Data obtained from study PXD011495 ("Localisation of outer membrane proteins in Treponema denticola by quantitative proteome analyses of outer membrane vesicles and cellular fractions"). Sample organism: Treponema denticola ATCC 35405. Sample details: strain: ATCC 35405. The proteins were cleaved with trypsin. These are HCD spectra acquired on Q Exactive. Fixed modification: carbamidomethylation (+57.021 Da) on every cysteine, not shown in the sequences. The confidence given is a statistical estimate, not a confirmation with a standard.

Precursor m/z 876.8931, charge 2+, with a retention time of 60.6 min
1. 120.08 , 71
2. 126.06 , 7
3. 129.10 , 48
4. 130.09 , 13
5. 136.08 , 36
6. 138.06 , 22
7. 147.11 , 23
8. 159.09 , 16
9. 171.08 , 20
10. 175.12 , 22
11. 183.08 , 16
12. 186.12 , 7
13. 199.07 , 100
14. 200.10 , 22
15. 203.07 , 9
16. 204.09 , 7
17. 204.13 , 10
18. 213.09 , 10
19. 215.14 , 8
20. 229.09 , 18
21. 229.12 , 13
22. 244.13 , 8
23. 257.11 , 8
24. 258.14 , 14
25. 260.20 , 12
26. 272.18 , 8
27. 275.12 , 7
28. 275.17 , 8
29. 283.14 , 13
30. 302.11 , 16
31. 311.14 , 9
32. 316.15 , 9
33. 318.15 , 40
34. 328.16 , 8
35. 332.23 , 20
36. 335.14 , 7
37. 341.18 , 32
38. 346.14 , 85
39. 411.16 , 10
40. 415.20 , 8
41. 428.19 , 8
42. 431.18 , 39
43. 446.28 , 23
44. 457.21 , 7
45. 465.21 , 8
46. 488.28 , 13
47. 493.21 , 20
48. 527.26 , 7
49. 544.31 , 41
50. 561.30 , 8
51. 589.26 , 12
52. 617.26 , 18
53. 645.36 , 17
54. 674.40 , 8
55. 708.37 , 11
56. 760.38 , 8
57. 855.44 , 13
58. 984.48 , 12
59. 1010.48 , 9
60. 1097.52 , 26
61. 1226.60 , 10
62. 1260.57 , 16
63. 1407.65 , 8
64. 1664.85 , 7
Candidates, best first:
  (+26.02)-DGFFYSSYDTPDKGK: 85%
Mass error: +2.1 ppm; Cleavages seen: 11 of 14; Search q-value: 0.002; Order not shown by the fragments: D1-G2, S7-Y8, P11-D12
Annotated peaks: 120.08 (imm F), 129.10 (y1-H2O), 130.09 (y1-NH3), 136.08 (imm Y), 147.11 (y1), 171.08 (a2), 186.12 (y2-H2O), 199.07 (b2), 204.13 (y2), 213.09 (internal PD), 244.13 (internal DK), 283.14 (internal FY-CO), 311.14 (internal FY), 318.15 (a3), 332.23 (y3), 341.18 (internal PDK), 346.14 (b3), 465.21 (a4), 493.21 (b4), 544.31 (y5), 645.36 (y6), 760.38 (y7), 1010.48 (y9), 1097.52 (y10), 1260.57 (y11), 1407.65 (y12)